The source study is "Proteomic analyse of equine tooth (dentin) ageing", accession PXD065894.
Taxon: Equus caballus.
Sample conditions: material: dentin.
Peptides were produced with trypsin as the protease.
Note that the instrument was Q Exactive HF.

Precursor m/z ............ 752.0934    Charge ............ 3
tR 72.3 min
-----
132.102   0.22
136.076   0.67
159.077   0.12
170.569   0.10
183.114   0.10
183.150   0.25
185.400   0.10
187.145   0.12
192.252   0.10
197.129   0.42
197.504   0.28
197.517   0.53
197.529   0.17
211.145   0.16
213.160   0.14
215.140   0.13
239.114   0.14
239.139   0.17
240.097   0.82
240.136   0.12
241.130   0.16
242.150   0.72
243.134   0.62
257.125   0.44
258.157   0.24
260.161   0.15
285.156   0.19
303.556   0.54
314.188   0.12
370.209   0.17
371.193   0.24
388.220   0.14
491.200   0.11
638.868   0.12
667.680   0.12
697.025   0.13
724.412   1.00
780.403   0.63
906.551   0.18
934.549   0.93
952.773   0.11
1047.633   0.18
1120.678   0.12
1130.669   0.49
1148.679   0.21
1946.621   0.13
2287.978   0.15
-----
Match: TRPGLQAPLLTLYSAQGVQQL (prob. 0.90)
Monoisotopic mass: 2253.2481 Da
Cleavages seen: 8 of 20
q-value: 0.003
Taxon: Equus caballus
Precursor neutral mass: 2253.258 Da
Order not fixed by the main ion series: T1-R2, P3-A7, P8-L9, L12-V18
Marked peaks: y1 = 132.102, immonium Y = 136.076, b2-NH3 = 241.130, y2-H2O = 242.150, y2-NH3 = 243.134, int. AQG = 257.125, b2 = 258.157, y2 = 260.161, int. QGV = 285.156, y3-H2O = 370.209, y3-NH3 = 371.193, y3 = 388.220, b7 = 724.412, a9 = 906.551, b9 = 934.549, b10 = 1047.633, b11-H2O = 1130.669, b11 = 1148.679